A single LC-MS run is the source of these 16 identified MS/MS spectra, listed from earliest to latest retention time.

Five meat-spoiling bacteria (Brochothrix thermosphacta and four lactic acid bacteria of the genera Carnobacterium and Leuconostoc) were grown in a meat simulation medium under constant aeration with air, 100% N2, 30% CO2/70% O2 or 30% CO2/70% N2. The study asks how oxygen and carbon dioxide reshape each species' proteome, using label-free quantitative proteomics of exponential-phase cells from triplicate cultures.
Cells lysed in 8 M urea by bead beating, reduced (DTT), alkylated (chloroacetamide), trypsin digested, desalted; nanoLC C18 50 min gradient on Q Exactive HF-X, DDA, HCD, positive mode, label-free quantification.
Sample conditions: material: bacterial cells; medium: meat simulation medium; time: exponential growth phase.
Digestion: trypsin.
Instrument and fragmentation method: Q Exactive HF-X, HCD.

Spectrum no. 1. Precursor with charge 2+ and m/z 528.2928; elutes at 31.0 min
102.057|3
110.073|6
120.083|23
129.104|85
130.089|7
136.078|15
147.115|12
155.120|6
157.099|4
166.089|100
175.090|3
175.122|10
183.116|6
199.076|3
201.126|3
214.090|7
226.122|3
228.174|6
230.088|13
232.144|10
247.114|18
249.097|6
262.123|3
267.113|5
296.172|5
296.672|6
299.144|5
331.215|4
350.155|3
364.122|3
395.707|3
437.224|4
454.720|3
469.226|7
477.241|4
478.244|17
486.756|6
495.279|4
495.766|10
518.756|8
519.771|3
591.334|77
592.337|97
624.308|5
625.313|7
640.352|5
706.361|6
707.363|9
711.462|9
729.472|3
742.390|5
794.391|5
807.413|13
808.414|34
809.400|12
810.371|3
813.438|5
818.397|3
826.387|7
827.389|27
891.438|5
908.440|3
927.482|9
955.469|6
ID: KNAYYQLR
Conf.: high
Matched intensity: 5%
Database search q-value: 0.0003
Identified fragments:
- 175.12: y1
- 813.44: y6
- 927.48: y7
- 226.12: b2-NH3
- 136.08: imm. Y
Another precursor seems to contribute: VM(+15.99)TDPYVGR/2 at m/z 527.26, with y2 232.14, b2 247.11, y3 331.22, y5 591.33, y6 706.36, y7 807.41

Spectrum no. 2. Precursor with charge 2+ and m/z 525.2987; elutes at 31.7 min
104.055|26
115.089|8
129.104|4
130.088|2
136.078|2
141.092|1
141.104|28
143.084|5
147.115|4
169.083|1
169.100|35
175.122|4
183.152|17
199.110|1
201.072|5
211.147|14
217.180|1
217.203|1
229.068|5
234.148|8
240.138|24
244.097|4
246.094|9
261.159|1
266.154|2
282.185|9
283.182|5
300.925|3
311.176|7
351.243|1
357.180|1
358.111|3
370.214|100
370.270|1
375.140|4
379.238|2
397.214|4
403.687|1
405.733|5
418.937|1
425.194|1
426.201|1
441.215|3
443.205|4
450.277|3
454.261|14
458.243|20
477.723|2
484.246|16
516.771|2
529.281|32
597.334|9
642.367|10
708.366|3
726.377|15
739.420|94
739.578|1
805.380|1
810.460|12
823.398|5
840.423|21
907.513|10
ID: AAPAPIAPGER
Conf.: very high
Matched intensity: 72%
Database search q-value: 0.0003
Identified fragments:
- 175.12: y1
- 458.24: y4
- 529.28: y5
- 642.37: y6
- 739.42: y7
- 370.21: y7²⁺
- 810.46: y8
- 405.73: y8²⁺
- 907.51: y9
- 454.26: y9²⁺
- 143.08: b2
- 240.14: b3
- 311.18: b4
- 441.22: y4-NH3
- 115.09: a2
- 283.18: a4
- 141.10: int. AP-CO
- 169.10: int. AP
- 183.15: int. PI-CO
- 211.15: int. PI
- 266.15: int. PAP
- 282.19: int. API
- 379.24: int. PAPI
- 450.28: int. PAPIA

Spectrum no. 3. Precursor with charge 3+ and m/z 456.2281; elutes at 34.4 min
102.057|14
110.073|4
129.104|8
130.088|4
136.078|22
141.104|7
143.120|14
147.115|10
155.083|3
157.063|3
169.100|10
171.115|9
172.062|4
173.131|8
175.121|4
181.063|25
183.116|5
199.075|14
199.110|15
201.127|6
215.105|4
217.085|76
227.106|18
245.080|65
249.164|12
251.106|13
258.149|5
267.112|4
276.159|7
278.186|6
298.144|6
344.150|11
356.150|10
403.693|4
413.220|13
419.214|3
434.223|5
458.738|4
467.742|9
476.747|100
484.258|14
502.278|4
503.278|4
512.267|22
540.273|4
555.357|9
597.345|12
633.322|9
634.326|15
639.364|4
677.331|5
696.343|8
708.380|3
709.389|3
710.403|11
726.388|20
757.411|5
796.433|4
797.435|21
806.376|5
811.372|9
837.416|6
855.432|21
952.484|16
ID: DEVAPEELAHEK
Conf.: very high
Matched intensity: 68%
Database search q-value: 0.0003
Identified fragments:
- 147.12: y1
- 276.16: y2
- 413.22: y3
- 484.26: y4
- 597.35: y5
- 726.39: y6
- 855.43: y7
- 952.48: y8
- 476.75: y8²⁺
- 512.27: y9²⁺
- 245.08: b2
- 344.15: b3
- 129.10: y1-H2O
- 130.09: y1-NH3
- 258.15: y2-H2O
- 708.38: y6-H2O
- 837.42: y7-H2O
- 419.21: y7-H2O²⁺
- 467.74: y8-H2O²⁺
- 217.09: a2
- 141.10: int. AP-CO
- 143.12: int. VA-CO
- 169.10: int. AP
- 171.12: int. VA
- 199.11: int. PE-CO
- 227.11: int. PE
- 267.11: int. HE
- 298.14: int. APE
- 356.15: int. PEE
- 540.27: int. PEELA
- 677.33: int. PEELAH
- 102.06: imm. E
- 110.07: imm. H

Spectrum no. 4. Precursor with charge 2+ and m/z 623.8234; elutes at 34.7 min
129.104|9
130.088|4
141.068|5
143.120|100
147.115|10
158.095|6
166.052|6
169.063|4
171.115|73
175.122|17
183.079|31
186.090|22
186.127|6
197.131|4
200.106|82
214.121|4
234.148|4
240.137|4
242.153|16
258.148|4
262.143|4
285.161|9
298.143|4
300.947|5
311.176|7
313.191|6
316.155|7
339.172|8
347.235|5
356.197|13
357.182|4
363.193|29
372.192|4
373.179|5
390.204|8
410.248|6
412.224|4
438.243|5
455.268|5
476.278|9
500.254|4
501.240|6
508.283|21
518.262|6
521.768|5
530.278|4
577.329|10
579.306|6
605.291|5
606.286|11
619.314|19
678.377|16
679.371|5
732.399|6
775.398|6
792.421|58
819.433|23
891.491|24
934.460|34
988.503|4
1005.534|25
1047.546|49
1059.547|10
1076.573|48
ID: AQLDSLTQQDK
Conf.: high
Matched intensity: 34%
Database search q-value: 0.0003
Identified fragments:
- 147.12: y1
- 262.14: y2
- 390.20: y3
- 518.26: y4
- 619.31: y5
- 732.40: y6
- 819.43: y7
- 934.46: y8
- 1047.55: y9
- 200.11: b2
- 313.19: b3
- 129.10: y1-H2O
- 130.09: y1-NH3
- 372.19: y3-H2O
- 373.18: y3-NH3
- 500.25: y4-H2O
- 501.24: y4-NH3
- 579.31: y10-H2O²⁺
- 183.08: b2-NH3
- 298.14: int. LDS-H2O
- 316.16: int. LDS
- 357.18: int. QLD
Another precursor seems to contribute: AVANVNTTISEK/2 at m/z 623.85, with b2 171.12, b3 242.15, b4 356.20, y3 363.19, b5 455.27, y4 476.28, y5 577.33, y6 678.38, y7 792.42, y8 891.49, y9 1005.53, y10 1076.57

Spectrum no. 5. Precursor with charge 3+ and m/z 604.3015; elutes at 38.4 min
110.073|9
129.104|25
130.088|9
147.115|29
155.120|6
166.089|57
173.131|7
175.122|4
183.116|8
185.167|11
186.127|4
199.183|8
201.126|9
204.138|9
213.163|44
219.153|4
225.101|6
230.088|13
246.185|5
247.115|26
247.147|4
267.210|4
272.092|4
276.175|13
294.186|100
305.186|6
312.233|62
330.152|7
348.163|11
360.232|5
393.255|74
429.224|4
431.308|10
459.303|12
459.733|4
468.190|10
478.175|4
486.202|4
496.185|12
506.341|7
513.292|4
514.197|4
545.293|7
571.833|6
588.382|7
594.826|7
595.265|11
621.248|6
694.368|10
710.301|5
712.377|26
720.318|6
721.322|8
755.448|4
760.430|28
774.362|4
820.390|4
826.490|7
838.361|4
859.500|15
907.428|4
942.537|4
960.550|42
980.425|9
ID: ISRPSLTAM(+15.99)QDSWM(+15.99)R
Conf.: high
Matched intensity: 7%
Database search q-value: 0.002
Identified fragments:
- 175.12: y1
- 595.27: y4
- 710.30: y5
- 838.36: y6
- 201.13: b2
- 755.45: b7
- 826.49: b8
- 774.36: y6-CH4SO
- 183.12: b2-H2O
- 173.13: a2
Another precursor seems to contribute: VM(+15.99)TVGDTQLVK/2 at m/z 603.83, with y1 147.12, y2 246.19, b2 247.12, b3 348.16, y5 588.38, y7 760.43, y8 859.50, y9 960.55

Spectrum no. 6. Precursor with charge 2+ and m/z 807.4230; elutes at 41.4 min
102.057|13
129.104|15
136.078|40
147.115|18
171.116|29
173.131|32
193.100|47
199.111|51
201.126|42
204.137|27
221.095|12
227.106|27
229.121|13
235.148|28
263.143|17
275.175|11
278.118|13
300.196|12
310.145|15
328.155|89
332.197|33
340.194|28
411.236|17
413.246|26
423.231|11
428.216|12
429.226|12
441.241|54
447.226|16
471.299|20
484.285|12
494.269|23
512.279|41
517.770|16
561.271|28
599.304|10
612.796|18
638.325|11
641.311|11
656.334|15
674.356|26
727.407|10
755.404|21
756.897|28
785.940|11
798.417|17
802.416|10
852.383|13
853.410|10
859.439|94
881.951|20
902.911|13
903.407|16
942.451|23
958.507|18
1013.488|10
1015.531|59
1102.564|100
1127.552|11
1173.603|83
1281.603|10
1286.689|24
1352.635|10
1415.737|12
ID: TPELASGVGQLNDGAGK
Conf.: very high
Matched intensity: 68%
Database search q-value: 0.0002
Identified fragments:
- 147.12: y1
- 204.14: y2
- 275.18: y3
- 332.20: y4
- 447.23: y5
- 561.27: y6
- 674.36: y7
- 802.42: y8
- 859.44: y9
- 958.51: y10
- 1015.53: y11
- 1102.56: y12
- 1173.60: y13
- 1286.69: y14
- 1415.74: y15
- 756.90: y16²⁺
- 199.11: b2
- 328.16: b3
- 441.24: b4
- 512.28: b5
- 656.33: b7
- 755.40: b8
- 129.10: y1-H2O
- 310.15: b3-H2O
- 423.23: b4-H2O
- 494.27: b5-H2O
- 638.33: b7-H2O
- 171.12: a2
- 413.25: a4
- 484.29: a5
- 727.41: a8
- 798.42: parent-H2O²⁺
- 227.11: int. PE
- 340.19: int. PEL
- 102.06: imm. E

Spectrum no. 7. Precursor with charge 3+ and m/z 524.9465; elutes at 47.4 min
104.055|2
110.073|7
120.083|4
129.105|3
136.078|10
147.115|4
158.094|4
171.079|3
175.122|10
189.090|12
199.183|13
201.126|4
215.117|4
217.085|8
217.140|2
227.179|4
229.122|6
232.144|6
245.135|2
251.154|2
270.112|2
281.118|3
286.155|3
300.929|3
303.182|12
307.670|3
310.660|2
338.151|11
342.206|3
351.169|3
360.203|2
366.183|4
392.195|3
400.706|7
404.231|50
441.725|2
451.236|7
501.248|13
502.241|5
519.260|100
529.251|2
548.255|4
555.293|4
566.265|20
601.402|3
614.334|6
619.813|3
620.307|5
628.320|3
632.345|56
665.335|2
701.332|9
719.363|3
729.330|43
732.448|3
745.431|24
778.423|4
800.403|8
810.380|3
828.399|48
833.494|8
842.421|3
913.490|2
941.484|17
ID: AEHLDYVLIDTAGR
Conf.: very high
Matched intensity: 85%
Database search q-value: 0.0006
Identified fragments:
- 175.12: y1
- 232.14: y2
- 303.18: y3
- 404.23: y4
- 519.26: y5
- 632.35: y6
- 745.43: y7
- 338.15: b3
- 451.24: b4
- 566.27: b5
- 729.33: b6
- 828.40: b7
- 941.48: b8
- 158.09: y1-NH3
- 215.12: y2-NH3
- 286.16: y3-NH3
- 501.25: y5-H2O
- 614.33: y6-H2O
- 307.67: y6-H2O²⁺
- 548.26: b5-H2O
- 701.33: a6
- 800.40: a7
- 913.49: a8
- 189.09: int. DT-CO
- 199.18: int. LI-CO
- 201.13: int. LD-CO
- 217.09: int. DT
- 227.18: int. LI
- 229.12: int. LD
- 251.15: int. HL
- 342.21: int. LID
- 366.18: int. HLD
- 529.25: int. HLDY
- 110.07: imm. H
- 136.08: imm. Y

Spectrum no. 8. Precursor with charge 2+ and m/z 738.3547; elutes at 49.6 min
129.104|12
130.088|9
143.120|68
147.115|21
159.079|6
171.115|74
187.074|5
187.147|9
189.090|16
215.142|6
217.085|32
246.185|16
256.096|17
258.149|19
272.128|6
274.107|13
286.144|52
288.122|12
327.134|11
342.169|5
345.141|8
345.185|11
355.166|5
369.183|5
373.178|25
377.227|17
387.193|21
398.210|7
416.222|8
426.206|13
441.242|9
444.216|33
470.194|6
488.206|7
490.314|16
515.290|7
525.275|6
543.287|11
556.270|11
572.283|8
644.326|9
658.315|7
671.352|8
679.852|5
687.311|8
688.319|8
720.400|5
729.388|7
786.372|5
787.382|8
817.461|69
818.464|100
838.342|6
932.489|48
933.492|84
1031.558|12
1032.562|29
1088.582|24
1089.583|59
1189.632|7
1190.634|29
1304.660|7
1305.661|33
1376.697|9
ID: TIYFLC(+57.02)TGNAC(+57.02)R
Conf.: high
Matched intensity: 2%
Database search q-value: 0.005
Identified fragments:
- 838.34: y7
- 215.14: b2
- 525.28: b4
- 187.15: a2

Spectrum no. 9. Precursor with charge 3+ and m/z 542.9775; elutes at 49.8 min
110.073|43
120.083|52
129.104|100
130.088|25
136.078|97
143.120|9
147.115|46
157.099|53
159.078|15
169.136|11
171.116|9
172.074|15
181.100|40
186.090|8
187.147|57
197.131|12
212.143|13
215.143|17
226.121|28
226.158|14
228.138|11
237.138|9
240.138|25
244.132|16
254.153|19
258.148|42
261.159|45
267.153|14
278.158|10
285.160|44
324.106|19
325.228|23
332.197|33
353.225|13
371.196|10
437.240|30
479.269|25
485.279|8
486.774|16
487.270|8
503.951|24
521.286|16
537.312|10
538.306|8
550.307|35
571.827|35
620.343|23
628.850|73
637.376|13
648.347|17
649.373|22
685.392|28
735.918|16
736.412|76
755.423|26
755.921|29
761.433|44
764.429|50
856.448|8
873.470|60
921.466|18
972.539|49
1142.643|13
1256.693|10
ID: VGTLNGIVHSVAFANK
Conf.: very high
Matched intensity: 75%
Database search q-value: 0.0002
Identified fragments:
- 147.12: y1
- 261.16: y2
- 332.20: y3
- 479.27: y4
- 240.14: y4²⁺
- 550.31: y5
- 649.37: y6
- 736.41: y7
- 873.47: y8
- 437.24: y8²⁺
- 972.54: y9
- 486.77: y9²⁺
- 1142.64: y11
- 571.83: y11²⁺
- 1256.69: y12
- 628.85: y12²⁺
- 685.39: y13²⁺
- 735.92: y14²⁺
- 764.43: y15²⁺
- 157.10: b2
- 258.15: b3
- 485.28: b5
- 130.09: y1-NH3
- 244.13: y2-NH3
- 856.45: y8-NH3
- 620.34: y12-NH3²⁺
- 755.42: y15-H2O²⁺
- 755.92: y15-NH3²⁺
- 353.23: b4-H2O
- 637.38: b7-H2O
- 129.10: a2
- 143.12: int. GI-CO
- 159.08: int. GT
- 171.12: int. GI
- 172.07: int. NG
- 186.09: int. AN
- 187.15: int. TL-CO
- 197.13: int. TL-H2O
- 215.14: int. TL
- 228.14: int. LN
- 237.14: int. VH
- 285.16: int. LNG
- 110.07: imm. H
- 120.08: imm. F

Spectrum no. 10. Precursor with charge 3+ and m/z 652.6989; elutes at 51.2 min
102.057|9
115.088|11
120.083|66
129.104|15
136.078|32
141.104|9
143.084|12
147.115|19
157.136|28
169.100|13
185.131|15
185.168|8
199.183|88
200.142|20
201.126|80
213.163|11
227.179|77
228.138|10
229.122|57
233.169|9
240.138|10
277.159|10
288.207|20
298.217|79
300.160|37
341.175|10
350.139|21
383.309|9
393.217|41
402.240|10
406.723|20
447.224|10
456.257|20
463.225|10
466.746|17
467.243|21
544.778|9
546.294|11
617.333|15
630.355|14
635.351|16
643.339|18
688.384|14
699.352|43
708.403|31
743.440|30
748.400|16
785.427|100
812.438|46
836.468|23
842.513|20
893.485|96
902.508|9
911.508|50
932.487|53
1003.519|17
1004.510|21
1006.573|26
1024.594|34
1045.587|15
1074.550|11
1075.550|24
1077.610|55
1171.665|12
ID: RSPQTEIVLFPAAVQGDK
Conf.: very high
Matched intensity: 38%
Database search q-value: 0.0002
Identified fragments:
- 147.12: y1
- 447.22: y4
- 546.29: y5
- 617.33: y6
- 785.43: y8
- 393.22: y8²⁺
- 1045.59: y10
- 699.35: b6
- 812.44: b7
- 406.72: b7²⁺
- 911.51: b8
- 456.26: b8²⁺
- 1024.59: b9
- 1171.67: b10
- 129.10: y1-H2O
- 341.18: b6-H2O²⁺
- 1006.57: b9-H2O
- 115.09: int. AA-CO
- 141.10: int. PA-CO
- 143.08: int. AA
- 169.10: int. PA
- 185.17: int. IV-CO
- 200.14: int. VQ-CO
- 213.16: int. IV
- 228.14: int. VQ
- 240.14: int. PAA
- 102.06: imm. E
- 120.08: imm. F
Another precursor seems to contribute: LIAIGGAPYSTLK/2 at m/z 652.39, with b2 227.18, b3 298.22, y6 708.40, y8 836.47, y9 893.49, y11 1077.61

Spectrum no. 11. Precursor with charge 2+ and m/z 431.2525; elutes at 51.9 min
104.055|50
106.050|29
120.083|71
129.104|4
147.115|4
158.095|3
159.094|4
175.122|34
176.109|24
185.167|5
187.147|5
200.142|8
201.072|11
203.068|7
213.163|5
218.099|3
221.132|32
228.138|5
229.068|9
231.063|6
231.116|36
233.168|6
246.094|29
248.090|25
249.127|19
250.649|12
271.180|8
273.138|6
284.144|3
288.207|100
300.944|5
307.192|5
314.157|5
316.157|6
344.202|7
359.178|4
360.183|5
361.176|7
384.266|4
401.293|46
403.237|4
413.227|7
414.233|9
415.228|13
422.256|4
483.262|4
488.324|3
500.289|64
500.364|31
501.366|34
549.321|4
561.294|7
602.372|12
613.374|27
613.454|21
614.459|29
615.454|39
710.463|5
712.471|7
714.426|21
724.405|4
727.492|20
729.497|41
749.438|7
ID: FTLPDLR
Conf.: very high
Matched intensity: 42%
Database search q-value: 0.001
Identified fragments:
- 175.12: y1
- 288.21: y2
- 403.24: y3
- 500.29: y4
- 250.65: y4²⁺
- 613.37: y5
- 307.19: y5²⁺
- 714.43: y6
- 249.13: b2
- 158.10: y1-NH3
- 271.18: y2-NH3
- 483.26: y4-NH3
- 231.12: b2-H2O
- 344.20: b3-H2O
- 221.13: a2
- 120.08: imm. F
Another precursor seems to contribute: MNLVILR/2 at m/z 429.77, with b2 246.09, b3 359.18, y3 401.29, y4 500.36, y6 727.49

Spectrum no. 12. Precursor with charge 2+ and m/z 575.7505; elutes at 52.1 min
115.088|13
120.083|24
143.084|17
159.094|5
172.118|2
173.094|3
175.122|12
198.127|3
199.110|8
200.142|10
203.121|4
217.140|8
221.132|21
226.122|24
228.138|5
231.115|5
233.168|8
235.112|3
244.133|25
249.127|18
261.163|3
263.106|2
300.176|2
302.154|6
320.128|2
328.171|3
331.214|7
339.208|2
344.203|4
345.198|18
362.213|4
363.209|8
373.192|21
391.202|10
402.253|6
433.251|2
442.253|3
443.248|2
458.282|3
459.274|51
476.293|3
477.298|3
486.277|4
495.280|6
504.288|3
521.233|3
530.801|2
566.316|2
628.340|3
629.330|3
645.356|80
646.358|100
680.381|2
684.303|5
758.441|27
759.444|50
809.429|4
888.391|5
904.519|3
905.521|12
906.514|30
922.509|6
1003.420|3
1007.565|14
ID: FDGFYWC(+57.02)R
Conf.: high
Matched intensity: 9%
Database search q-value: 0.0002
Identified fragments:
- 175.12: y1
- 521.23: y3
- 684.30: y4
- 888.39: y6
- 1003.42: y7
- 263.11: b2
- 320.13: b3
- 235.11: a2
- 120.08: imm. F
- 159.09: imm. W
Another precursor seems to contribute: AATFIWGAGVR/2 at m/z 574.82, with b2 143.08, b3 244.13, y3 331.21, b4 391.20, y4 402.25, y5 459.27, b5 504.29, y6 645.36, y7 758.44

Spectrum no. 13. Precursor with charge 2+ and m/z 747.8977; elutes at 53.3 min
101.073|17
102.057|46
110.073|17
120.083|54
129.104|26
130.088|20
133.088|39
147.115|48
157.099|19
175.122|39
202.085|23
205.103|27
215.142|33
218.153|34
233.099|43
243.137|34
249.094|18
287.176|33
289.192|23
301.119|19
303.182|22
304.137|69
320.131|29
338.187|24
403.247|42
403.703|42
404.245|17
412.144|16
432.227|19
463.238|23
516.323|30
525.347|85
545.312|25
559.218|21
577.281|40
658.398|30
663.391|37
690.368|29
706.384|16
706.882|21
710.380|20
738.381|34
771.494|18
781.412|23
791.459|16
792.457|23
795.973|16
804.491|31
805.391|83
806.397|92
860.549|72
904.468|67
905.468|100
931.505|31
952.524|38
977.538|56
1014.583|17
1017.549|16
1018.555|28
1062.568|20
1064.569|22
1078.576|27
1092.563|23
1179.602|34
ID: TMALFSATM(+15.99)PPAIK
Conf.: high
Matched intensity: 22%
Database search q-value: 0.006
Identified fragments:
- 147.12: y1
- 525.35: y5
- 931.51: y9
- 1078.58: y10
- 233.10: b2
- 304.14: b3
- 129.10: y1-H2O
- 130.09: y1-NH3
- 1014.58: y10-CH4SO
- 205.10: a2
- 320.13: int. ATM(+15.99)
- 120.08: imm. F

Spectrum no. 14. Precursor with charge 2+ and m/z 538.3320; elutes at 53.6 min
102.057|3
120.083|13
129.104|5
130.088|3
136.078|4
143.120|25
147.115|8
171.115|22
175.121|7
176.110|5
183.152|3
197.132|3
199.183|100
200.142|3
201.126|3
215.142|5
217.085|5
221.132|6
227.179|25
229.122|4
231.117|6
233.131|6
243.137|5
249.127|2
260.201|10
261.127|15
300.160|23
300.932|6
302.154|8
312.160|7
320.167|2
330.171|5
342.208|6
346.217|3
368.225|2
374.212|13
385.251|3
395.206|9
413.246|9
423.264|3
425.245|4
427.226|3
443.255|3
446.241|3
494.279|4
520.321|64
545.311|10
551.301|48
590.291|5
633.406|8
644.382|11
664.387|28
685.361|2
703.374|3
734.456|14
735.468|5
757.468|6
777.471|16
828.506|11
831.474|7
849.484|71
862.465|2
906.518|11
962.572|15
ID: LLDTLPYIK
Conf.: very high
Matched intensity: 56%
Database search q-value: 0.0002
Identified fragments:
- 147.12: y1
- 260.20: y2
- 423.26: y3
- 520.32: y4
- 633.41: y5
- 734.46: y6
- 849.48: y7
- 425.25: y7²⁺
- 962.57: y8
- 227.18: b2
- 342.21: b3
- 443.26: b4
- 129.10: y1-H2O
- 130.09: y1-NH3
- 831.47: y7-H2O
- 199.18: a2
- 197.13: int. TL-H2O
- 201.13: int. LD-CO
- 215.14: int. TL
- 217.09: int. DT
- 229.12: int. LD
- 233.13: int. PY-CO
- 261.13: int. PY
- 312.16: int. LDT-H2O
- 330.17: int. LDT
- 374.21: int. LPY
- 427.23: int. DTLP
- 136.08: imm. Y
Another precursor seems to contribute: FTALVVVGDR/2 at m/z 538.82, with y1 175.12, b2 249.13, b3 320.17, y4 446.24, y5 545.31, y6 644.38, y7 757.47, y8 828.51

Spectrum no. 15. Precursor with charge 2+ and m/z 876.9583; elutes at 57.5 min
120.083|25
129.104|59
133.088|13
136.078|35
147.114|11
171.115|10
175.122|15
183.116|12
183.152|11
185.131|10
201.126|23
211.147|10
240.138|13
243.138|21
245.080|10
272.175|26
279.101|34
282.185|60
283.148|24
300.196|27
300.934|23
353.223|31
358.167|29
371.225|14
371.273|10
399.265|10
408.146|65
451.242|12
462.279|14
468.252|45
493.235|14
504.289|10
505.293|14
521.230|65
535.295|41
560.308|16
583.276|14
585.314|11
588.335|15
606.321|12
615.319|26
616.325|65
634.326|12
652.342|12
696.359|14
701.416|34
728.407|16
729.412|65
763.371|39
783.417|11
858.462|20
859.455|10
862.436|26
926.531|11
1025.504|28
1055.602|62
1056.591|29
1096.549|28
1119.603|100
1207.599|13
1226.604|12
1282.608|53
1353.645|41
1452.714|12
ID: VTVVAGEAYVGEDSSIR selected as M+1
Conf.: high
Matched intensity: 25%
Identified fragments:
- 175.12: y1
- 763.37: y7
- 862.44: y8
- 1025.50: y9
- 1096.55: y10
- 1282.61: y12
- 1353.65: y13
- 1452.71: y14
- 201.13: b2
- 300.20: b3
- 399.27: b4
- 183.12: b2-H2O
- 282.19: b3-H2O
- 371.27: a4
- 136.08: imm. Y

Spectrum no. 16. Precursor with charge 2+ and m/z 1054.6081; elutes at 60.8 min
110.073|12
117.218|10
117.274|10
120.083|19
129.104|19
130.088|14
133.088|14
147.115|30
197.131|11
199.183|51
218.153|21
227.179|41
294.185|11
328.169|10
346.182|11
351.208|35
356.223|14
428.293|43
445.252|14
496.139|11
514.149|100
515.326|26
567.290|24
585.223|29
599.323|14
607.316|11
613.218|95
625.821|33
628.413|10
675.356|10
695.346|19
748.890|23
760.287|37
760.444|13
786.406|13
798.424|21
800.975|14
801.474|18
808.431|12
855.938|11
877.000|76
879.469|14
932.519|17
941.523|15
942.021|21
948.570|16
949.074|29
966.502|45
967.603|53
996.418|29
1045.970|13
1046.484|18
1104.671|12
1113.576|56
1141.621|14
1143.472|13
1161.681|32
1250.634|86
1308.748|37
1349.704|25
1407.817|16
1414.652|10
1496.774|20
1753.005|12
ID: LIEPTFVFGHPLEISPLAK
Conf.: very high
Matched intensity: 39%
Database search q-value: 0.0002
Identified fragments:
- 147.12: y1
- 218.15: y2
- 428.29: y4
- 515.33: y5
- 628.41: y6
- 967.60: y9
- 1161.68: y11
- 1308.75: y12
- 1407.82: y13
- 1753.01: y16
- 877.00: y16²⁺
- 941.52: y17²⁺
- 227.18: b2
- 356.22: b3
- 1141.62: b10
- 129.10: y1-H2O
- 130.09: y1-NH3
- 932.52: y17-H2O²⁺
- 199.18: a2
- 328.17: int. PTF-H2O
- 346.18: int. PTF
- 445.25: int. PTFV
- 110.07: imm. H
- 120.08: imm. F
- 942.02: y17²⁺ isotope